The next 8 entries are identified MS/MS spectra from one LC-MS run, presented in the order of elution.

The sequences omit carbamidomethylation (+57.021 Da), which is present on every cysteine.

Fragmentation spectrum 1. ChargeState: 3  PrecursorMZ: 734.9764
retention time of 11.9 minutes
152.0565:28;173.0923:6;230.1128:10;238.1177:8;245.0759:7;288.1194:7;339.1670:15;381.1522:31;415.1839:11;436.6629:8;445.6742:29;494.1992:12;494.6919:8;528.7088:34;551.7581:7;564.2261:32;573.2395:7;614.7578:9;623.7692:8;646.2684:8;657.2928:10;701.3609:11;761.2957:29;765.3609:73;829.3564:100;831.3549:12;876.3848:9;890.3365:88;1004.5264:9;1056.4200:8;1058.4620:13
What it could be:
1. HGHNEADEPSATQPM(ox)M(ox)YQK [fairly high, 90%]
Neutral mass: 2201.907 Da
Explained peaks: AT internal = 173.0923; TQ internal = 230.1128; DE internal = 245.0759; b(5)^2 = 288.1194; b(7)^2 = 381.1522; y(6)^2 = 415.1839; b(8)-H2O^2 = 436.6629; b(8)^2 = 445.6742; b(9)^2 = 494.1992; b(10)-H2O^2 = 528.7088; b(11)-H2O^2 = 564.2261; b(11)^2 = 573.2395; b(12)-H2O^2 = 614.7578; b(6) = 646.2684; y(11)^2 = 657.2928; b(7) = 761.2957; y(6)-CH4SO = 765.3609; y(6) = 829.3564; b(8) = 890.3365; b(10)-H2O = 1056.4200; y(8) = 1058.4620

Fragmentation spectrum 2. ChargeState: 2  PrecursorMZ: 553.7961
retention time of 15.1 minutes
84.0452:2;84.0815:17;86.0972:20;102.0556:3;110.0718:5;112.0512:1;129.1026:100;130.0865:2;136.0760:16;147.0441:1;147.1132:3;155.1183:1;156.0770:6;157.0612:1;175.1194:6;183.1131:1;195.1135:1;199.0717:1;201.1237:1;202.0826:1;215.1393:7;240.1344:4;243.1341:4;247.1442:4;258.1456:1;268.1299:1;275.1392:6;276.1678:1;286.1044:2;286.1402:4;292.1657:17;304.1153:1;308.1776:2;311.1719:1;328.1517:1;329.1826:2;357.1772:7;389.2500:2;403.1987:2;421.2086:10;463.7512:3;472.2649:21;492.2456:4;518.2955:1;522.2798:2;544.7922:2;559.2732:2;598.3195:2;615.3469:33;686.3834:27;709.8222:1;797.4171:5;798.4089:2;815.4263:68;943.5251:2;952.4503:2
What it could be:
1. YKEAPEITR [high, 99%]
Neutral mass: 1105.578 Da
Explained peaks: E-H2O immonium = 84.0452; K-NH3 immonium = 84.0815; L/I immonium = 86.0972; E immonium = 102.0556; Y immonium = 136.0760; y(1) = 175.1194; IT internal = 215.1393; KE-H2O internal = 240.1344; EI internal = 243.1341; KE internal = 258.1456; b(2)-NH3 = 275.1392; y(2) = 276.1678; b(2) = 292.1657; y(5)^2 = 308.1776; KEA-H2O internal = 311.1719; KEA internal = 329.1826; y(3) = 389.2500; b(3)-H2O = 403.1987; b(3) = 421.2086; y(8)-NH3^2 = 463.7512; y(8)^2 = 472.2649; b(4) = 492.2456; y(4) = 518.2955; precursor-H2O^2 = 544.7922; y(5)-NH3 = 598.3195; y(5) = 615.3469; y(6) = 686.3834; y(7)-H2O = 797.4171; y(7)-H2O 13C = 798.4089; y(7) = 815.4263; y(8) = 943.5251

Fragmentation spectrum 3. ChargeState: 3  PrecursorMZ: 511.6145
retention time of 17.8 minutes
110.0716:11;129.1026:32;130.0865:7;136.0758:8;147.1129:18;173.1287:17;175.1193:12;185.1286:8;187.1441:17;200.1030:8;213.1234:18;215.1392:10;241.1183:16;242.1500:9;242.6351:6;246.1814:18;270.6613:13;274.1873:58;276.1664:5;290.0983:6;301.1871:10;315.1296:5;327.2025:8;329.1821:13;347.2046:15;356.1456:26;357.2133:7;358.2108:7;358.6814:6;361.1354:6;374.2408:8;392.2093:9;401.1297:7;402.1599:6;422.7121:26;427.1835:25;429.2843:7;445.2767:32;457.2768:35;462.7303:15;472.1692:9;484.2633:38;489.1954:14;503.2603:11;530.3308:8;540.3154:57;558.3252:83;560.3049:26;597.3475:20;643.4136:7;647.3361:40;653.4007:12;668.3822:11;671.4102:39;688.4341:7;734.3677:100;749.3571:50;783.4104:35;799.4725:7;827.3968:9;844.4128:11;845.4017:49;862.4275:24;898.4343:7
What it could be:
1. KTAGVTLQSSDAQVK [high, 99%]
Neutral mass: 1531.822 Da
Explained peaks: y(1)-H2O = 129.1026; y(1)-NH3 = 130.0865; y(1) = 147.1129; TL-CO internal = 187.1441; AQ internal = 200.1030; b(2)-NH3 = 213.1234; TL internal = 215.1392; LQ internal = 242.1500; y(2) = 246.1814; b(6)-H2O^2 = 270.6613; SSD internal = 290.0983; b(3) = 301.1871; DAQ internal = 315.1296; b(7)-H2O^2 = 327.2025; LQS internal = 329.1821; y(3)-NH3 = 357.2133; b(4) = 358.2108; y(7)-H2O^2 = 358.6814; SSDA internal = 361.1354; y(3) = 374.2408; SDAQ internal = 402.1599; y(8)-H2O^2 = 422.7121; a(5) = 429.2843; y(4) = 445.2767; b(5) = 457.2768; a(6) = 530.3308; b(6)-H2O = 540.3154; b(6) = 558.3252; y(5) = 560.3049; a(7) = 643.4136; y(6) = 647.3361; b(7)-H2O = 653.4007; b(7) = 671.4102; y(7) = 734.3677; b(8) = 799.4725; y(8)-H2O = 844.4128; y(8)-NH3 = 845.4017; y(8) = 862.4275

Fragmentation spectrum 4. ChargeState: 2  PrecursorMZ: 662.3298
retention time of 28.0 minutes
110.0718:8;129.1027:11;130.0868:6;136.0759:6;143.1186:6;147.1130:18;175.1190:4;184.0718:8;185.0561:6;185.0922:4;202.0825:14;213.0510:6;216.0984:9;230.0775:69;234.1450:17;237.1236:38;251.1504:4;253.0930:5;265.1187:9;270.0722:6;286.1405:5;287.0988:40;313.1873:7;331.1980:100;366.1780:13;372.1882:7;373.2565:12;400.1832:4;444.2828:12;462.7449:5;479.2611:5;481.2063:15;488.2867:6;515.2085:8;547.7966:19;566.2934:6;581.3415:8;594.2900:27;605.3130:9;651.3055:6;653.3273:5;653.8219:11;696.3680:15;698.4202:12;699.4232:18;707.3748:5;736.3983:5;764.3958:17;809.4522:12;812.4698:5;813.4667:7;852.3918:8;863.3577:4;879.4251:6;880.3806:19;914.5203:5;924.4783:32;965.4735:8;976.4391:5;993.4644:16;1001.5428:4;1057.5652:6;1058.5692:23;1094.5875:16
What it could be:
1. NDGLDIDHIPSK [high, 99%]
Neutral mass: 1322.645 Da
Explained peaks: H immonium = 110.0718; y(1)-H2O = 129.1027; y(1)-NH3 = 130.0868; y(1) = 147.1130; PS internal = 185.0922; a(2) = 202.0825; b(2)-NH3 = 213.0510; b(2) = 230.0775; y(2) = 234.1450; HI internal = 251.1504; DH internal = 253.0930; b(3)-NH3 = 270.0722; DGL internal = 286.1405; b(3) = 287.0988; y(3)-H2O = 313.1873; y(3) = 331.1980; IDH internal = 366.1780; a(4) = 372.1882; b(4) = 400.1832; y(4) = 444.2828; y(8)^2 = 462.7449; IDHI internal = 479.2611; DIDH internal = 481.2063; b(5) = 515.2085; y(10)^2 = 547.7966; y(5) = 581.3415; y(11)^2 = 605.3130; precursor-H2O^2 = 653.3273; precursor-NH3^2 = 653.8219; y(6) = 696.3680; y(7) = 809.4522; a(8) = 852.3918; b(8)-NH3 = 863.3577; b(8) = 880.3806; y(8) = 924.4783; a(9) = 965.4735; b(9)-NH3 = 976.4391; b(9) = 993.4644; y(10) = 1094.5875

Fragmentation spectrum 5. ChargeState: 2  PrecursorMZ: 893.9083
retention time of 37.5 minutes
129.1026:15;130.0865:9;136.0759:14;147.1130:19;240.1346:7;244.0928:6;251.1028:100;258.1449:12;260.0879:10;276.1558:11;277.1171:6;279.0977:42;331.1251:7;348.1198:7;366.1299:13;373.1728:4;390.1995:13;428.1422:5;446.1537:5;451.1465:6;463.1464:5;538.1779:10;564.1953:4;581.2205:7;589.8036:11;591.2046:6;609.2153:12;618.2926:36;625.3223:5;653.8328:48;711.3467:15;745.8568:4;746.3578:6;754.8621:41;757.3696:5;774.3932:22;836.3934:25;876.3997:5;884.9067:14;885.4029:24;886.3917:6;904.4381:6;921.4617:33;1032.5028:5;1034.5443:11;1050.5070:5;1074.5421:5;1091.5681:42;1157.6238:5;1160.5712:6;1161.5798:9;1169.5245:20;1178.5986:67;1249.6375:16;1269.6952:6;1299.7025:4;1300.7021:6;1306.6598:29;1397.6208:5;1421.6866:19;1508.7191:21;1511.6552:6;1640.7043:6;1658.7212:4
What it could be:
1. DYSDGASGLFRPMNEK [high, 99%]
Neutral mass: 1785.802 Da
Explained peaks: y(1)-H2O = 129.1026; y(1)-NH3 = 130.0865; Y immonium = 136.0759; y(1) = 147.1130; NE internal = 244.0928; a(2) = 251.1028; y(2)-H2O = 258.1449; SDG internal = 260.0879; y(2) = 276.1558; b(2) = 279.0977; SDGA internal = 331.1251; b(3)-H2O = 348.1198; b(3) = 366.1299; y(3)-NH3 = 373.1728; y(3) = 390.1995; b(4)-H2O = 463.1464; b(5) = 538.1779; a(6) = 581.2205; y(10)^2 = 589.8036; b(6)-H2O = 591.2046; b(6) = 609.2153; y(5) = 618.2926; y(11)^2 = 625.3223; y(12)^2 = 653.8328; y(13)^2 = 711.3467; y(14)-H2O^2 = 745.8568; y(14)-H2O^2 13C = 746.3578; y(14)^2 = 754.8621; y(6)-NH3 = 757.3696; y(6) = 774.3932; y(15)^2 = 836.3934; precursor-H2O^2 = 884.9067; precursor-NH3^2 = 885.4029; y(7)-NH3 = 904.4381; y(7) = 921.4617; y(8) = 1034.5443; y(9)-NH3 = 1074.5421; y(9) = 1091.5681; y(10)-NH3 = 1161.5798; b(11) = 1169.5245; y(10) = 1178.5986; y(11) = 1249.6375; y(12) = 1306.6598; b(13) = 1397.6208; y(13) = 1421.6866; y(14) = 1508.7191; b(14) = 1511.6552; b(15) = 1640.7043

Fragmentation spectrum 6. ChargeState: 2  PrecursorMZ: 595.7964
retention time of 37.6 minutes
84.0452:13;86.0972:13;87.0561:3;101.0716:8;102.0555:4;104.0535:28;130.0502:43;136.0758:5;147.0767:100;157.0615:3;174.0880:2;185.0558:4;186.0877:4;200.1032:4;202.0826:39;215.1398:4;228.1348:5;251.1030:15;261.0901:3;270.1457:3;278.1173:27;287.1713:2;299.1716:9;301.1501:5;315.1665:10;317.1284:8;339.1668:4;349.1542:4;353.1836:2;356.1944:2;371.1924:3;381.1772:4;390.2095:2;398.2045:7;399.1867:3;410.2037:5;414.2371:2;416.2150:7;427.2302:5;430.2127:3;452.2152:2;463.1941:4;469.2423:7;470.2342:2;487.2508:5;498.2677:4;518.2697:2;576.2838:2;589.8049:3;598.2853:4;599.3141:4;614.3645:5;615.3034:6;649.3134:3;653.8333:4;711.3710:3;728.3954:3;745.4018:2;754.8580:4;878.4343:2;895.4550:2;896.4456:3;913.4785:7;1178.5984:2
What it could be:
1. SNLTAQINAMQ [high, 99%]
Neutral mass: 1189.578 Da
Explained peaks: Q-NH3 immonium = 84.0452; L/I immonium = 86.0972; N immonium = 87.0561; Q immonium = 101.0716; M immonium = 104.0535; y(1)-NH3 = 130.0502; y(1) = 147.0767; a(2) = 174.0880; b(2)-NH3 = 185.0558; NA internal = 186.0877; AQ internal = 200.1032; b(2) = 202.0826; LT internal = 215.1398; NL internal = 228.1348; y(2)-NH3 = 261.0901; y(2) = 278.1173; a(3) = 287.1713; INA internal = 299.1716; TAQ internal = 301.1501; b(3) = 315.1665; NAM internal = 317.1284; y(3) = 349.1542; QIN internal = 356.1944; b(4)-H2O = 398.2045; b(4)-NH3 = 399.1867; LTAQ internal = 414.2371; b(4) = 416.2150; AQIN internal = 427.2302; INAM internal = 430.2127; y(4) = 463.1941; b(5)-H2O = 469.2423; b(5) = 487.2508; y(5) = 576.2838; b(6)-NH3 = 598.2853; b(7)-NH3 = 711.3710; b(7) = 728.3954; b(9)-NH3 = 896.4456; b(9) = 913.4785

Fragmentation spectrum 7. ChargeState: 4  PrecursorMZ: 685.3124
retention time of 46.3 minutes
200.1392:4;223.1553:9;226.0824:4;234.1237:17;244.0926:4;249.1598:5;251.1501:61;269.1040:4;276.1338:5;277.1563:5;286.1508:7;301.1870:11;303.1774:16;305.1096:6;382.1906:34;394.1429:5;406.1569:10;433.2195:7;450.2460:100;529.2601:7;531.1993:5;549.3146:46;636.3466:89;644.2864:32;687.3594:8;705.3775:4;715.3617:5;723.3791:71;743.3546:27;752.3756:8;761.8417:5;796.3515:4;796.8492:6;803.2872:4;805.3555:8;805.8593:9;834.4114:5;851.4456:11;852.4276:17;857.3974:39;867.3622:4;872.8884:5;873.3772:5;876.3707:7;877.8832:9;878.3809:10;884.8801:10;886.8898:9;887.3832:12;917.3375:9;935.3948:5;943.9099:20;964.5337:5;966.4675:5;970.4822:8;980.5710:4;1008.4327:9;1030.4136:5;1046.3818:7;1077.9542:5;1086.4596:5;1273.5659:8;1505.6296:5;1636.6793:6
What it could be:
1. IHMFDVNINDEHGSYNESSVFQR [high, 99%]
Neutral mass: 2737.220 Da
Explained peaks: a(2) = 223.1553; NE-H2O internal = 226.0824; NE internal = 244.0926; b(2) = 251.1501; HM internal = 269.1040; FQ internal = 276.1338; y(2)-NH3 = 286.1508; y(2) = 303.1774; b(3) = 382.1906; MFD internal = 394.1429; y(3)-NH3 = 433.2195; y(3) = 450.2460; b(4) = 529.2601; HMFD internal = 531.1993; y(4) = 549.3146; y(5) = 636.3466; b(5) = 644.2864; a(6) = 715.3617; y(6) = 723.3791; b(6) = 743.3546; b(13)^2 = 761.8417; b(14)-H2O^2 = 796.3515; b(14)-NH3^2 = 796.8492; b(14)^2 = 805.3555; b(14)^2 13C = 805.8593; y(7)-H2O = 834.4114; y(7) = 852.4276; b(7) = 857.3974; y(15)-NH3^2 = 876.3707; b(15)-H2O^2 = 877.8832; b(15)-NH3^2 = 878.3809; y(15)^2 = 884.8801; b(15)^2 = 886.8898; b(15)^2 13C = 887.3832; b(16)-NH3^2 = 935.3948; b(16)^2 = 943.9099; y(8) = 966.4675; b(8) = 970.4822; b(17)^2 = 1008.4327; b(19)-H2O^2 = 1086.4596

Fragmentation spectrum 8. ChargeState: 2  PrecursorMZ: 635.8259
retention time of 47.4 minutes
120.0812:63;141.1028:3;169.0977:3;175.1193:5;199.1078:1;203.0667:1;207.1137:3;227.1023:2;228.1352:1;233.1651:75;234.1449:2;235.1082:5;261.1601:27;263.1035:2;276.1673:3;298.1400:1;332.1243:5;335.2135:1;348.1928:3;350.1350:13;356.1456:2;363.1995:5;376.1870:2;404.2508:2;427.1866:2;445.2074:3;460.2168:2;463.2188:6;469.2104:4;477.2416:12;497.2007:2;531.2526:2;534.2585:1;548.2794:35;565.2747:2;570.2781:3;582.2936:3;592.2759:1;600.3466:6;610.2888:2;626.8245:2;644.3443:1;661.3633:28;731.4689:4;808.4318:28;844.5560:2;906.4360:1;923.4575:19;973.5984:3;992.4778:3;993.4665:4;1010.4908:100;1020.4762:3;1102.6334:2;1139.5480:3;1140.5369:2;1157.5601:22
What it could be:
1. IFSDFLANSTR [high, 99%]
Neutral mass: 1269.637 Da
Explained peaks: F immonium = 120.0812; y(1) = 175.1193; SD internal = 203.0667; FS-CO internal = 207.1137; a(2) = 233.1651; FS internal = 235.1082; b(2) = 261.1601; DF internal = 263.1035; y(2) = 276.1673; FSD-H2O internal = 332.1243; b(3) = 348.1928; FSD internal = 350.1350; y(3) = 363.1995; DFL internal = 376.1870; b(4)-H2O = 445.2074; y(4)-NH3 = 460.2168; b(4) = 463.2188; y(4) = 477.2416; FSDF internal = 497.2007; y(5)-NH3 = 531.2526; y(5) = 548.2794; y(10)-H2O^2 = 570.2781; a(5) = 582.2936; b(5)-H2O = 592.2759; b(5) = 610.2888; precursor-H2O^2 = 626.8245; y(6) = 661.3633; y(7) = 808.4318; y(8)-NH3 = 906.4360; y(8) = 923.4575; y(9)-H2O = 992.4778; y(9)-NH3 = 993.4665; y(9) = 1010.4908; y(10)-H2O = 1139.5480; y(10)-NH3 = 1140.5369; y(10) = 1157.5601

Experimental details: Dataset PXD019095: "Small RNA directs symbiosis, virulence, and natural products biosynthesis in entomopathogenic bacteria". Source organism: Photorhabdus laumondii. Proteins were subjected to digestion with trypsin. Instrument: Q Exactive.